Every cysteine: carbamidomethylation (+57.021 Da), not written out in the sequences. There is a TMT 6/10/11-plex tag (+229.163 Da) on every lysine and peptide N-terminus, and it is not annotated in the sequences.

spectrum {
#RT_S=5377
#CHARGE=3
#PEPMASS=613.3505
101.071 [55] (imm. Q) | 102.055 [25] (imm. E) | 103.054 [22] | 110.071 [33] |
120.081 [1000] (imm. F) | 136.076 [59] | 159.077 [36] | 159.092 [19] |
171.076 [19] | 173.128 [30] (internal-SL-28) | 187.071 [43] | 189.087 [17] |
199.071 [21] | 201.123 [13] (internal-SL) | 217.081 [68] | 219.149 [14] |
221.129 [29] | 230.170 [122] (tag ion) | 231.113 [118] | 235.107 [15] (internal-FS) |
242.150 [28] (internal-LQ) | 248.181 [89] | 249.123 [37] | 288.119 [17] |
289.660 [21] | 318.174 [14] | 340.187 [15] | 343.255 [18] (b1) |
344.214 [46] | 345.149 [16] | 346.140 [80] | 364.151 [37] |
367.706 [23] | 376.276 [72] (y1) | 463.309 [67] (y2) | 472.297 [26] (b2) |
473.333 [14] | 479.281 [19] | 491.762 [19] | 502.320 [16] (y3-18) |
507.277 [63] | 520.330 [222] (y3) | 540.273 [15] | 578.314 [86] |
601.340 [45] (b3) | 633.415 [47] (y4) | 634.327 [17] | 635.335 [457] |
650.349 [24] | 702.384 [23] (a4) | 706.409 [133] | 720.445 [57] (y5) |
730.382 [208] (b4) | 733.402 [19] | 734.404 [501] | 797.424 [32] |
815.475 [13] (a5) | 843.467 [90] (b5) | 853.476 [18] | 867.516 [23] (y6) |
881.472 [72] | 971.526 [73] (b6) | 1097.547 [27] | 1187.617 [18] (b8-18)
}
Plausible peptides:
- LEEELQFSLGSK | 0.99
Formula: C77[13C]8H138N16[15N]2O26 | Mass error: +3.1 ppm | Share of listed intensity explained: 49% | Backbone bonds with an ion: 11 of 11 | Measured neutral mass: 1837.030 Da

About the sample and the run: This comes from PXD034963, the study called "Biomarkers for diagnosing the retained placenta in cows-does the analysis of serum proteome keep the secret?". This one is from Bos taurus. Sample details: material: serum; time: 12-24 h after calving; mixed groups: retained placenta and physiologic puerperium samples plus pooled internal standard. The proteins had been digested by trypsin. MS/MS acquired on Q Exactive.